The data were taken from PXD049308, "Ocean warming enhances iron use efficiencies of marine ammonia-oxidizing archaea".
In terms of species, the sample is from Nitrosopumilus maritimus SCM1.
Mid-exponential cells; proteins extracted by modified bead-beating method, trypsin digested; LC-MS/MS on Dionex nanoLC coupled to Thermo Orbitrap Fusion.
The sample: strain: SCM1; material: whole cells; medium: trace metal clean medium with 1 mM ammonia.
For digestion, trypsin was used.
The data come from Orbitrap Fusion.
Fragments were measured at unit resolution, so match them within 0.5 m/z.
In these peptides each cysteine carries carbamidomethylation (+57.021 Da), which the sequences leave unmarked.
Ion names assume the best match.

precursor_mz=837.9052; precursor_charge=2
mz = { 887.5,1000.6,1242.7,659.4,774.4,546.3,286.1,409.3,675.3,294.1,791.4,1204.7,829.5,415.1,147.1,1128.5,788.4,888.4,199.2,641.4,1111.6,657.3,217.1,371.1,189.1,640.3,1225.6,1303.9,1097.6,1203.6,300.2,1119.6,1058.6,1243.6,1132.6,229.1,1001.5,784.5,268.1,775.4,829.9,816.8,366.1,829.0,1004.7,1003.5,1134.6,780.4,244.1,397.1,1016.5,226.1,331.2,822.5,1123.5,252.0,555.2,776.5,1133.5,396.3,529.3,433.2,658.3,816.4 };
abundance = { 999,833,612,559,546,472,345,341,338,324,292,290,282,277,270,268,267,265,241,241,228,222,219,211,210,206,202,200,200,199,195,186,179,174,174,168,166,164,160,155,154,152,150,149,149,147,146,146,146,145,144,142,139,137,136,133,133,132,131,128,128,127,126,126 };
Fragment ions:
147.1	y1
294.1	y2
409.3	y3
546.3	y4
659.4	y5
774.4	y6
887.5	y7
1000.6	y8
1128.5	y9
1242.7	y10
780.4	y13^2
217.1	b2
433.2	b4
675.3	b6
788.4	b7
1016.5	b9
641.4	y5-H2O
1225.6	y10-NH3
199.2	b2-H2O
286.1	b3-H2O
415.1	b4-H2O
657.3	b6-H2O
189.1	a2
529.3	y4-NH3 or b5-H2O
1111.6	y9-NH3 or b10-H2O
829.0	prec-H2O^2
775.4	y6 13C
888.4	y7 13C
1001.5	y8 13C
1243.6	y10 13C
Leading candidate: DTSENQILDIHDFK
Match confidence: 99%
Modifications: none
Elemental formula: C72H111N19O27
Theoretical neutral mass: 1673.7897 Da
Precursor error: +3.7 ppm
Share of listed intensity explained: 62%
Bonds covered: 12 of 13
Protein match: UDP-N-acetylglucosamine 2-epimerase domain-containing protein (Nmar_0147, A9A1S6)
Location: 50-63
Organism: Nitrosopumilus maritimus
Neutral mass: 1673.796 Da
Stretches of unproven order: S3-E4